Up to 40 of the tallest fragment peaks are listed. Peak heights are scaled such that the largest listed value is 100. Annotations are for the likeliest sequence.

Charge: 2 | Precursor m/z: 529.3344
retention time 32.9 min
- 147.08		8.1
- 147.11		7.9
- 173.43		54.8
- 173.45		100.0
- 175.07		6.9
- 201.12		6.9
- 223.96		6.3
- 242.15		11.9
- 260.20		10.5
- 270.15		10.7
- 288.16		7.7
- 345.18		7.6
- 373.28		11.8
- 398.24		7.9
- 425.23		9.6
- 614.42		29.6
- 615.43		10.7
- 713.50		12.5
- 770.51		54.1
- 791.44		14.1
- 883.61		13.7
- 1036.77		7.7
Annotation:
mz,ion
147.11,y1
260.20,y2
373.28,y3
614.42,y6
713.50,y7
770.51,y8
883.61,y9
175.07,b2
288.16,b3
345.18,b4
270.15,b3-H2O
147.08,a2
201.12,int(SI)
242.15,int(GAL)
Sequence: SSIGVGALLLK [99%]
Elemental formula: C48H88N12O14
Intensity explained: 49%
Bond coverage: 7 of 10
Taxon: Clostridioides difficile
Neutral mass: 1056.654 Da
Order not shown by the fragments: G6-L8

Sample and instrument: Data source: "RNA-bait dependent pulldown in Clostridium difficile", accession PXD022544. The sample is from Clostridioides difficile 630. Recorded for this sample: strain: 630; material: cell lysate; extract: RNA-bait pull-down eluate (streptavidin beads). Proteins were proteolysed with trypsin. Tandem mass spectra were obtained on Orbitrap Fusion by means of HCD fragmentation.